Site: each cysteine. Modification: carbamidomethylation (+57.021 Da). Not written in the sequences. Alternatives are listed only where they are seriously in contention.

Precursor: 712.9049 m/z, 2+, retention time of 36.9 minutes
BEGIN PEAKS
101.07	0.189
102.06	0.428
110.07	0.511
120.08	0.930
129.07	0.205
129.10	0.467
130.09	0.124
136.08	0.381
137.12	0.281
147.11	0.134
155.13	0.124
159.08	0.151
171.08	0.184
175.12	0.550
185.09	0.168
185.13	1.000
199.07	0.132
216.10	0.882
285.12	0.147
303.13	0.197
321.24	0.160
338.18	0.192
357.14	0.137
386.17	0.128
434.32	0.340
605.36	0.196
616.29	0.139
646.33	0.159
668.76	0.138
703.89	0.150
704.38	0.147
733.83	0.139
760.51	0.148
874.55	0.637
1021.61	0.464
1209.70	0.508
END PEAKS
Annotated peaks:
Imm-Q	101.07
Imm-F	120.08
y1	185.13
b2-NH3	199.07
b2	216.10
b3-H2O	285.12
b3	303.13
y2	321.24
b4-H2O	386.17
y3	434.32
y10++	605.36
p-H2O++	703.89
p-NH3++	704.38
y6	760.51
y7	874.55
y8	1021.61
y10	1209.70
Proposed peptide: TNSTFNQVVLK(+8)R(+10)
Match probability: 99%
Molecular formula: C49[13C]12H103N13[15N]6O19; Mass error: +3.5 ppm; From protein: Large ribosomal subunit protein eL18 (RPL18, Q07020); Precursor neutral mass: 1423.795 Da

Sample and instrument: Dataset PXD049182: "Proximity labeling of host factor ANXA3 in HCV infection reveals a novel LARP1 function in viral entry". SILAC-labeled Huh7.5 cells, biotin labeling, streptavidin pull-down of mixed light/heavy lysates, SDS-PAGE and in-gel trypsin digestion; nanoAcquity C18 60 min gradient, Q Exactive DDA top15 HCD. The sample: organism: Homo sapiens; hepatitis C virus; strain: Huh7.5; material: cell lysate streptavidin pull-down; extract: biotinylated proteins, streptavidin enrichment, in-gel trypsin digest. Proteins were digested with trypsin. Peptides were fragmented with HCD and the spectra were recorded on Q Exactive.